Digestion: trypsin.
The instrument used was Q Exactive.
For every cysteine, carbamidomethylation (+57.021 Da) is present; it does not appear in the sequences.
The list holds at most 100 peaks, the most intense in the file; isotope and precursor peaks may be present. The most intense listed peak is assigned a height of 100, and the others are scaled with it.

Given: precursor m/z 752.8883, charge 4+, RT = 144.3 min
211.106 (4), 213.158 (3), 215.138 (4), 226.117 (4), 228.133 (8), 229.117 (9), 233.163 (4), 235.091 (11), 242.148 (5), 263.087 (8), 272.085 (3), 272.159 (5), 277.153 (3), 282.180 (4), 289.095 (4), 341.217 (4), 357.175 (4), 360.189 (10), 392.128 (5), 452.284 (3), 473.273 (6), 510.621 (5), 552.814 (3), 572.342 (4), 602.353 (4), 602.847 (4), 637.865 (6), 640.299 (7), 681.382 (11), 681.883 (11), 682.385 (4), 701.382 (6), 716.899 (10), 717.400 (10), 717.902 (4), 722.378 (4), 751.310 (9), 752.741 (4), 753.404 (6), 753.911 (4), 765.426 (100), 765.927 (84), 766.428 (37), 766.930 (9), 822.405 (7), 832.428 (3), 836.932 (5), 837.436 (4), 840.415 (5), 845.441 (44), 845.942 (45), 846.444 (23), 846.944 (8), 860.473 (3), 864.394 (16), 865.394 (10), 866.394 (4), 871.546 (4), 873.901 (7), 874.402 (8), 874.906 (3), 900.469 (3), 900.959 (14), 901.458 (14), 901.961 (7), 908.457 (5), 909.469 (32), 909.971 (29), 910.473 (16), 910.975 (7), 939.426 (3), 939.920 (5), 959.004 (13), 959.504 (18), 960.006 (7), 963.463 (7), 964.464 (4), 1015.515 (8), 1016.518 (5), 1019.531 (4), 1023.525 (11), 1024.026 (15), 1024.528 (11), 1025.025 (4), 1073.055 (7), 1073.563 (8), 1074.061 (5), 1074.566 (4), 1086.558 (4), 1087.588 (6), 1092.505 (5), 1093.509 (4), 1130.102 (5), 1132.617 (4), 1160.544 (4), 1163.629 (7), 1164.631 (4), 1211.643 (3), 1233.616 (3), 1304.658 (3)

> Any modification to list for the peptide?
No modifications to list.

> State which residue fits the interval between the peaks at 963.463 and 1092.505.
The step is 129.042; glutamate (E) has residue mass 129.043 and matches it.

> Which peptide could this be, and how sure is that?
* MMEPVYLVEVQCPASAVGGIYGVLNRR [90%]

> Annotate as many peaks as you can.
y(10)(2+) (552.814), y(11)(2+) (602.353), y(12)(2+) (637.865), y(13)(2+) (681.382), y(14)(2+) (716.899), y(15)(2+) (765.426), y(15)(3+) (510.621), y(16)(2+) (845.441), y(17)(2+) (909.469), y(18)(2+) (959.004), y(19)(2+) (1023.525), y(20)(2+) (1073.055), b(2) (263.087), b(3) (392.128), b(7) (864.394), b(8) (963.463), b(9) (1092.505), y(7)-NH3 (860.473), y(10)-NH3 (1087.588), y(16)-NH3(2+) (836.932), y(17)-H2O(2+) (900.469), y(17)-NH3(2+) (900.959), a(2) (235.091), internal VE-H2O (211.106), internal LV (213.158), internal VQ (228.133), internal VE (229.117), internal YL (277.153), internal QC (289.095), internal EVQ (357.175), internal PVY (360.189), internal PVYL (473.273), internal PVYLV (572.342), internal PVYLVE (701.382), y(13)(2+) isotope (681.883), y(13)(2+) 2nd isotope (682.385), y(14)(2+) isotope (717.400), y(14)(2+) 2nd isotope (717.902), y(15)(2+) isotope (765.927), y(15)(2+) 2nd isotope (766.428), y(15)(2+) 3rd isotope (766.930), y(16)-NH3(2+) isotope (837.436), y(16)(2+) isotope (845.942), y(16)(2+) 2nd isotope (846.444), y(16)(2+) 3rd isotope (846.944), b(7) isotope (865.394), b(7) 2nd isotope (866.394), y(17)-NH3(2+) isotope (901.458), y(17)-NH3(2+) 2nd isotope (901.961), y(17)(2+) isotope (909.971), y(17)(2+) 2nd isotope (910.473), y(17)(2+) 3rd isotope (910.975), y(18)(2+) isotope (959.504), y(18)(2+) 2nd isotope (960.006), b(8) isotope (964.464), y(19)(2+) isotope (1024.026), y(19)(2+) 2nd isotope (1024.528), y(19)(2+) 3rd isotope (1025.025), y(20)(2+) isotope (1073.563), y(20)(2+) 2nd isotope (1074.061), y(20)(2+) 3rd isotope (1074.566), b(9) isotope (1093.509)

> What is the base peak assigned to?
m/z 765.426 corresponds to y(15)(2+), i.e. the last 15 residues (PASAVGGIYGVLNRR), charge 2+.

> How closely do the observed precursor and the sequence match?
With a calculated m/z of 752.8843, the error comes to +5.3 ppm.

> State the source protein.
Elongation factor 2 (A0A1S6JYU2), residues 698 to 724 (other genes whose proteins hold it: 1).

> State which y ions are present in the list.
y10, y11, y12, y13, y14, y15, y16, y17, y18, y19 and y20.